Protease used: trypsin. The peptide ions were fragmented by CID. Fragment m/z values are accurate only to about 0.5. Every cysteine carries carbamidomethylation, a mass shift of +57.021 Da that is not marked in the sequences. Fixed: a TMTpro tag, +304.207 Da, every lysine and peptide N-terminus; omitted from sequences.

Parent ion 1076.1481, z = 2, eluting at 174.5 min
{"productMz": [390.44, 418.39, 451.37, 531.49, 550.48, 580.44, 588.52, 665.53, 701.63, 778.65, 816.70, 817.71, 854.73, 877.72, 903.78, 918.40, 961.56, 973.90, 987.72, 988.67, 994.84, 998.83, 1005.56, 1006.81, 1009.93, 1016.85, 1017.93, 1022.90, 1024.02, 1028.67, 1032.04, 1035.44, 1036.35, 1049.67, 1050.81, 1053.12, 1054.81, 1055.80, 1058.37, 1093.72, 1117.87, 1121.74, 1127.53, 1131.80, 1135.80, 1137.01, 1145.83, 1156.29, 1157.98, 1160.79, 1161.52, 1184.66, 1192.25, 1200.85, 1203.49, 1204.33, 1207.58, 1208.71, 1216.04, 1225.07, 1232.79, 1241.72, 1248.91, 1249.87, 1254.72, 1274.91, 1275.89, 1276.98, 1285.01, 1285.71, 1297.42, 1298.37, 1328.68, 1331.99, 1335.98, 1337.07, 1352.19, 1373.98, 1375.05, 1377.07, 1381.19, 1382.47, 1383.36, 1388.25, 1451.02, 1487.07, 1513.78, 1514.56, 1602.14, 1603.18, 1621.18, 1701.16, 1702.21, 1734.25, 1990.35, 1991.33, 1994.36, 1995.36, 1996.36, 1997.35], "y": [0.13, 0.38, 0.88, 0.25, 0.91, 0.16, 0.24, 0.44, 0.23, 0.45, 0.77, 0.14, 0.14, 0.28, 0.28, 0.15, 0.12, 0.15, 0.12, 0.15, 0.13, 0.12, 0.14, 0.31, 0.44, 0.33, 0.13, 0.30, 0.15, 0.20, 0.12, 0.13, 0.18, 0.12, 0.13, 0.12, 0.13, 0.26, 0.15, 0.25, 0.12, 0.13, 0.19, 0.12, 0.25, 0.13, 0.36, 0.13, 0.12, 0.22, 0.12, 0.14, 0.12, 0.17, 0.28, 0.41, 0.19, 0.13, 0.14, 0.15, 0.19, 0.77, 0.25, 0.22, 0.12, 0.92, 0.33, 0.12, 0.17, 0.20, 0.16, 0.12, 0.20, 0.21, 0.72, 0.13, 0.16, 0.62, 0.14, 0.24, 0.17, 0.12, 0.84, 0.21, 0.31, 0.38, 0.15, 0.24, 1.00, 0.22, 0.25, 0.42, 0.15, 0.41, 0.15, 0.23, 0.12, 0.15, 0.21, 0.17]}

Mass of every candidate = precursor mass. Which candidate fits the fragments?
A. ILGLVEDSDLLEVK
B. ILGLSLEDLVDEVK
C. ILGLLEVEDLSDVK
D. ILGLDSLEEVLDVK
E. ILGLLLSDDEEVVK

D = ILGLDSLEEVLDVK.

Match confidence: near certain
Peaks accounted for:
451.37	y1
550.48	y2
665.53	y3
778.65	y4
877.72	y5
1006.81	y6
1135.80	y7
1248.91	y8
1335.98	y9
1451.02	y10
1621.18	y12
1734.25	y13
418.39	b1
531.49	b2
588.52	b3
701.63	b4
816.70	b5
903.78	b6
1016.85	b7
1145.83	b8
1274.91	b9
1373.98	b10
1487.07	b11
1602.14	b12
1701.16	b13
998.83	b7-18
390.44	a1
1117.87	y7-18 or a8
817.71	b5+i
1017.93	b7+i
1249.87	y8+i
1275.89	b9+i
1337.07	y9+i
1375.05	b10+i
1603.18	b12+i
1702.21	b13+i